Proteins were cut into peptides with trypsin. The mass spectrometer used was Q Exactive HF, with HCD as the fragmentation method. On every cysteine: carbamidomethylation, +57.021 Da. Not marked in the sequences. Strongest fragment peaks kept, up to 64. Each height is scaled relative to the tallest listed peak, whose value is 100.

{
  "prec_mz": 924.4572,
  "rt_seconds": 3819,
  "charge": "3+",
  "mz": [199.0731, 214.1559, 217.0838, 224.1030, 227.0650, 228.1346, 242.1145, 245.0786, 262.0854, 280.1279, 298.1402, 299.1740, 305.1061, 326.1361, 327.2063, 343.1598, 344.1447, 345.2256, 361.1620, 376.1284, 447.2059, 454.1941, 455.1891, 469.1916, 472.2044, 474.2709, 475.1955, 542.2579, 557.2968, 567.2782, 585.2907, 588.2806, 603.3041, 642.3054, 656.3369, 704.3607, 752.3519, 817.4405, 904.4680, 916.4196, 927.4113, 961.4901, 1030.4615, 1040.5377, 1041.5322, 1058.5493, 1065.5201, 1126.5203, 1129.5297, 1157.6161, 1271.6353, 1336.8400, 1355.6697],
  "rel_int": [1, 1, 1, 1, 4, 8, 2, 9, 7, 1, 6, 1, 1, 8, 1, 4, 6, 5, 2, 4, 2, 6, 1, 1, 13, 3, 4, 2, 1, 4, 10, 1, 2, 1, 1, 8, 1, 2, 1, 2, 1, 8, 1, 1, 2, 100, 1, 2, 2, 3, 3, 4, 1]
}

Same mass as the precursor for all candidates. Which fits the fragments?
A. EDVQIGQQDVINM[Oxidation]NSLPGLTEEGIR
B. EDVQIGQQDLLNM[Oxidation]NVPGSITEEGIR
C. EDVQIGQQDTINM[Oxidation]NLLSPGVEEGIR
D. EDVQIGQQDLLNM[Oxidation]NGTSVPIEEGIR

B fits best. b and y ions with a match: 11 for A, 17 for B, 9 for C and 12 for D.

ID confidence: 0.99
What each peak is: 345.2256: y3; 474.2709: y4; 603.3041: y5; 704.3607: y6; 817.4405: y7; 904.4680: y8; 961.4901: y9; 1058.5493: y10; 1157.6161: y11; 1271.6353: y12; 1065.5201: y19²⁺; 245.0786: b2; 344.1447: b3; 472.2044: b4; 585.2907: b5; 642.3054: b6; 1126.5203: b10; 1040.5377: y10-H2O; 1041.5322: y10-NH3; 227.0650: b2-H2O; 326.1361: b3-H2O; 454.1941: b4-H2O; 567.2782: b5-H2O; 752.3519: b7-H2O; 217.0838: a2; 224.1030: int. PGS-H2O; 228.1346: int. VQ; 242.1145: int. PGS; 262.0854: int. NM[Oxidation]; 343.1598: int. DVQ; 376.1284: int. NM[Oxidation]N; 475.1955: int. NM[Oxidation]NV